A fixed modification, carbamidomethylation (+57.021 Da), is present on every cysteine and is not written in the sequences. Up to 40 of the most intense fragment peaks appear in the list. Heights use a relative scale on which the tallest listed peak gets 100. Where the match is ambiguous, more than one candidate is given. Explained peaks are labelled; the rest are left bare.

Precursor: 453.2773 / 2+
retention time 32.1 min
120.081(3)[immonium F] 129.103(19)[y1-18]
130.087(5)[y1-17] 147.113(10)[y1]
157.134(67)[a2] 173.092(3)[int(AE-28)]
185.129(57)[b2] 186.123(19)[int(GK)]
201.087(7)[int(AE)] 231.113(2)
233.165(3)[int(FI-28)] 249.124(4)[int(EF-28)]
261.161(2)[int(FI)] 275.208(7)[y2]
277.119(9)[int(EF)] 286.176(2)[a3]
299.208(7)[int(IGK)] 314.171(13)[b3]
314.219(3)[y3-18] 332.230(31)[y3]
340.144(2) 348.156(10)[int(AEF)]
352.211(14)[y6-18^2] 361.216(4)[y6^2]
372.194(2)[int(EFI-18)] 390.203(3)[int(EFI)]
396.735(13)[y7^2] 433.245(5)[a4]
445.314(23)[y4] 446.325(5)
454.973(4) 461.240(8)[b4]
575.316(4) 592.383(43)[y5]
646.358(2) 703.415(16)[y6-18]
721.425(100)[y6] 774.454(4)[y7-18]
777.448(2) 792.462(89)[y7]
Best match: LAEFIGKK
Estimated probability: 0.99
Modified residues: none
Formula: C43H72N10O11
Share of listed intensity explained: 97%
Neutral mass: 904.540 Da
Stretches of unproven order: none

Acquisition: The specimen is from Homo sapiens. Peptides were produced with trypsin as the protease. Acquired with HCD fragmentation.